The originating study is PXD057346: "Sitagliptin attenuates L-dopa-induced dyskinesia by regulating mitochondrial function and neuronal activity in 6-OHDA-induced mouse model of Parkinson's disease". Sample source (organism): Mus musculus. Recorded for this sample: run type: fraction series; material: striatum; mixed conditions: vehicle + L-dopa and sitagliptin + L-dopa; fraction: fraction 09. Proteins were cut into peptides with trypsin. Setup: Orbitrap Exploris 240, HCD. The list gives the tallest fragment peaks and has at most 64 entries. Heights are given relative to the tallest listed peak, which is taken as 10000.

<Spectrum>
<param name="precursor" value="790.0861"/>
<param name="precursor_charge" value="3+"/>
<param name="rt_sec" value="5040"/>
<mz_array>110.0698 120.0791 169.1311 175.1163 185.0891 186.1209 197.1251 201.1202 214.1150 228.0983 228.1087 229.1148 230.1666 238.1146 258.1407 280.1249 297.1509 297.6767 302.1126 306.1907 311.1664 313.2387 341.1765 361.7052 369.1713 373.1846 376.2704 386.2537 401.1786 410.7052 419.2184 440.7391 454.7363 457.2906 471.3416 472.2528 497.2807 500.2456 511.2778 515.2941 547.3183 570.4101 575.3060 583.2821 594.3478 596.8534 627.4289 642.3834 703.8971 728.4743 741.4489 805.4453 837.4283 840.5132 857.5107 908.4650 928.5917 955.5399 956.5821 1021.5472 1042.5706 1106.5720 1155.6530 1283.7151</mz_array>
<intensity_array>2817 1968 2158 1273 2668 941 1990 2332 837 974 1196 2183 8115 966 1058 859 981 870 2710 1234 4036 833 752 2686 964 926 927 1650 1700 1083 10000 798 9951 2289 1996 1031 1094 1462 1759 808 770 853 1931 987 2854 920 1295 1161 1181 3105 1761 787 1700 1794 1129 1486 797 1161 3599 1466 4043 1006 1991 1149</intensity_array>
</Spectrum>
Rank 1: [TMT6plex]-VQHQDALQISDVVM[Oxidation]ASLLR (prob. 0.99)
Precursor mass error: -17.7 ppm; Share of listed intensity explained: 53%; Protein match: Importin subunit beta-1 (Kpnb1, P70168); Residues the ladder does not order: V1-Q2, S10-V12, V13-L18
Fragment matches:
b5^2 419.2184
b6^2 454.7363
cleaved tag 230.1666
y10-64 1042.5706
b3 594.3478
imm H 110.0698
b4^2 361.7052
b2 457.2906
y11-64 1155.6530
b8^2 575.3060
y8-64 840.5132
y7-64 741.4489
b7^2 511.2778
b5 837.4283
b6 908.4650
b7 1021.5472
y1 175.1163
y9-64 955.5399
y6-64 642.3834
y12-64 1283.7151
b5-17^2 410.7052
y10 1106.5720
b3^2 297.6767
y7 805.4453